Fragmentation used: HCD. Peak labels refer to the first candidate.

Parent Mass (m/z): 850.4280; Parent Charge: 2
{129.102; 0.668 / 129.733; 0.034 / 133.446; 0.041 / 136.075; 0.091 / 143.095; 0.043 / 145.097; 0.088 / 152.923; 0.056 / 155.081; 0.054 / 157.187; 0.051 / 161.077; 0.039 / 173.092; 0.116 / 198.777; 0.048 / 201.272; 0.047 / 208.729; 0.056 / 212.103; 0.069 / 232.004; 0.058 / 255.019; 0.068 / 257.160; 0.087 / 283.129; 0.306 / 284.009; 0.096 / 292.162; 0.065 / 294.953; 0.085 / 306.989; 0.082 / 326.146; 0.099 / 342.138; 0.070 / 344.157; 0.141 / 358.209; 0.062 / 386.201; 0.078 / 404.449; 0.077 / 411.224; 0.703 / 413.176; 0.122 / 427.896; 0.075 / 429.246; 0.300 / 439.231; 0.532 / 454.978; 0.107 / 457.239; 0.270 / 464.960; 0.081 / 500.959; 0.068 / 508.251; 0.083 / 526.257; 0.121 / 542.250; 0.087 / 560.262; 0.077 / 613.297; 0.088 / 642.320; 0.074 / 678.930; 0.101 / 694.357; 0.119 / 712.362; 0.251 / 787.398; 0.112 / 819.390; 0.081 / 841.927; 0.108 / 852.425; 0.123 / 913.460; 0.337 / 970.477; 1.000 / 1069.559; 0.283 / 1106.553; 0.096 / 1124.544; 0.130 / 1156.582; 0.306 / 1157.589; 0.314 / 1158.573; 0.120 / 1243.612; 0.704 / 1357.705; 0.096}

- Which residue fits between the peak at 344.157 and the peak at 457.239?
  A residue mass of 113.084, that of leucine or isoleucine (L/I), matches the observed gap of 113.082.

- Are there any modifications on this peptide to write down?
  No, none.

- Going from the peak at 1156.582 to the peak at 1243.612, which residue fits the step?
  The observed gap, 87.030, agrees with the residue mass of serine (S), 87.032.

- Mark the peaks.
  136.08 = immonium Y, 145.10 = a2, 155.08 = b2-H2O, 173.09 = b2, 212.10 = b3-H2O, 283.13 = y2, 326.15 = b5-H2O, 344.16 = b5, 411.22 = y3, 429.25 = a6, 439.23 = b6-H2O, 457.24 = b6, 526.26 = b7-H2O, 613.30 = b8-H2O, 712.36 = b9-H2O, 787.40 = b10, 841.93 = p-NH3++, 913.46 = y9, 970.48 = y10, 1069.56 = y11, 1156.58 = y12, 1157.59 = y12 M+1, 1243.61 = y13

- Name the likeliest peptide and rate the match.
  ATGGGLSSVGGGSSTIKYT (99%)